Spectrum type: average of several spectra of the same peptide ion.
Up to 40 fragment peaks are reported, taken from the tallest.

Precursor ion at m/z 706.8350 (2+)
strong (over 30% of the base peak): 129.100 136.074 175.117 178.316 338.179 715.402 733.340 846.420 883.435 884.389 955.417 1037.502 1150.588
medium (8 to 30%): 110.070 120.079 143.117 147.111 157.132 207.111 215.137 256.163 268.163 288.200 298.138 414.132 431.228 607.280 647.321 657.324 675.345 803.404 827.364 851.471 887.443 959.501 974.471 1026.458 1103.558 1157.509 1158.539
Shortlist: {"GVVMAAGGYPGDYR": "99%"}
Mods: none | Elemental formula: C62H93N17O19S | Cleavages seen: 8 of 13 | Organism: Escherichia coli
Peak identities: 136.074 immonium Y; 955.417 y9; 884.389 y8; 338.179 y2; 129.100 a2; 175.117 y1; 256.163 b3; 1026.458 y10; 607.280 y5; 827.364 y7; 1157.509 y11

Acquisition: Sample from Escherichia coli. Ion dissociation was performed by HCD.